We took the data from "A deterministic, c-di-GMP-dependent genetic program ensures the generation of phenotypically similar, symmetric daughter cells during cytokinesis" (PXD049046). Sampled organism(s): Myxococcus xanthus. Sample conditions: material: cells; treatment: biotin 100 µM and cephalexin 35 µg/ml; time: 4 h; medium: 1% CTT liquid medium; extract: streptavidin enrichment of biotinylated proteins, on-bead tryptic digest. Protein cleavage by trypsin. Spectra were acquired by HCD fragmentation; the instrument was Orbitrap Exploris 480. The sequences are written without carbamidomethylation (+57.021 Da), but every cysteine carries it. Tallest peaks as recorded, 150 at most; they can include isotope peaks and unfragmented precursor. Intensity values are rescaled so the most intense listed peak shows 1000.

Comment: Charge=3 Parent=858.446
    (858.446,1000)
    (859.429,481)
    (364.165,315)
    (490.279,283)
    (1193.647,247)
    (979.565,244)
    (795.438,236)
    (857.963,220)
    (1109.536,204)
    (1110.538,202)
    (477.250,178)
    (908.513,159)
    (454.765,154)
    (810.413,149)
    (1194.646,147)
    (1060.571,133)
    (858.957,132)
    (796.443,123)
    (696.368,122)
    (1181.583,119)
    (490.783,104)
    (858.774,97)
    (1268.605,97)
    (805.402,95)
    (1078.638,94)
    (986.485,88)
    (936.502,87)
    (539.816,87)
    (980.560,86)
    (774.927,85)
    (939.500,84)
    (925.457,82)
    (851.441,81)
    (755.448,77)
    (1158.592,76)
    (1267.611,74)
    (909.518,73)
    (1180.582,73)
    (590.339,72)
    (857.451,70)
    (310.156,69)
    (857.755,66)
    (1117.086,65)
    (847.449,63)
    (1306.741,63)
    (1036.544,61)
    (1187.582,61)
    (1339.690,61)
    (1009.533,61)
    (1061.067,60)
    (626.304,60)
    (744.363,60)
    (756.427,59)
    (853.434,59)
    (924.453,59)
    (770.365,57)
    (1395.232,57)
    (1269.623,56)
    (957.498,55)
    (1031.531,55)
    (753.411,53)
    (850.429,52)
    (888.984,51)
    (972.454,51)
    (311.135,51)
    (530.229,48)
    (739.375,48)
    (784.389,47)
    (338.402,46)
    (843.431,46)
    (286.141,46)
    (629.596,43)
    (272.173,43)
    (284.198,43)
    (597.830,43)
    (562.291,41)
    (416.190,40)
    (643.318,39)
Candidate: DRPDLVVLAVDLSAGQNGYLICGK (prob. 0.90)
Mods: only the fixed ones
Intensity explained: 59%
Peak identities:
m/z 284.198: int VLA
m/z 286.141: int AVD
m/z 364.165: y3+
m/z 454.765: b8++
m/z 477.250: y4+
m/z 490.279: b9++
m/z 490.783: b9++ M+1
m/z 539.816: b10++
m/z 590.339: y5+
m/z 696.368: b6+
m/z 753.411: y6+
m/z 795.438: b7+
m/z 796.443: b7+ M+1
m/z 810.413: y7+
m/z 858.446: p+++
m/z 858.774: p+++ M+1
m/z 908.513: b8+
m/z 909.518: b8+ M+1
m/z 924.453: y8+
m/z 939.500: y18++
m/z 979.565: b9+
m/z 980.560: b9+ M+1
m/z 1036.544: y20-H2O++
m/z 1078.638: b10+
m/z 1109.536: y10+
m/z 1110.538: y10+ M+1
m/z 1180.582: y11+
m/z 1193.647: b11+
m/z 1194.646: b11+ M+1
m/z 1267.611: y12+
m/z 1268.605: y12+ M+1
m/z 1306.741: b12+